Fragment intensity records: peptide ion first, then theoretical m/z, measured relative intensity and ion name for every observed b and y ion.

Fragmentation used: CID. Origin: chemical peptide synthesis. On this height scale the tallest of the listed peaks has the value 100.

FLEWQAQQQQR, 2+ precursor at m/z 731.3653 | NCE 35
[261.160 11][b2]  [303.178 17][y2]
[390.202 22][b3]  [431.236 38][y3]
[443.728 3][y7++]  [536.768 28][y8++]
[559.295 65][y4]  [576.282 23][b4]
[601.289 25][y9++]  [657.831 4][y10++]
[687.353 66][y5]  [704.340 32][b5]
[758.390 100][y6]  [775.377 24][b6]
[886.449 71][y7]  [903.436 28][b7]
[1031.495 27][b8]  [1072.528 52][y8]
[1159.553 16][b9]  [1201.571 12][y9]
[1287.612 18][b10]

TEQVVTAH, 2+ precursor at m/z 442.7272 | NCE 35
[156.077 23][y1]  [214.119 2][y4++]
[227.114 6][y2]  [231.098 59][b2]
[328.162 44][y3]  [359.156 26][b3]
[392.203 5][y7++]  [427.230 62][y4]
[458.225 20][b4]  [526.298 45][y5]
[557.293 14][b5]  [654.357 100][y6]
[658.341 3][b6]  [729.378 7][b7]
[783.400 1][y7]

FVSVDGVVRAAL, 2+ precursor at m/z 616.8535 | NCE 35
[203.139 2][y2]  [247.144 10][b2]
[274.176 4][y3]  [314.711 3][y6++]
[334.176 6][b3]  [430.277 26][y4]
[433.245 3][b4]  [450.269 1][y9++]
[480.269 8][b9++]  [493.785 7][y10++]
[515.788 33][b10++]  [529.346 37][y5]
[543.319 14][y11++]  [548.271 13][b5]
[551.306 100][b11++]  [605.293 2][b6]
[628.414 5][y6]  [685.436 23][y7]
[704.361 8][b7]  [800.462 38][y8]
[803.430 7][b8]  [899.531 9][y9]
[959.531 17][b9]  [986.563 34][y10]
[1030.568 12][b10]  [1101.605 7][b11]

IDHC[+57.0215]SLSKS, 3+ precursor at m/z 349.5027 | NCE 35
[217.634 2][y4++]  [229.118 3][b2]
[234.145 1][y2]  [261.150 3][y5++]
[263.608 2][b4++]  [307.124 5][b5++]
[321.177 26][y3]  [341.165 21][y6++]
[363.666 2][b6++]  [366.177 4][b3]
[409.695 9][y7++]  [434.261 12][y4]
[467.208 100][y8++]  [471.229 5][b8++]
[521.293 2][y5]  [613.240 6][b5]
[681.324 1][y6]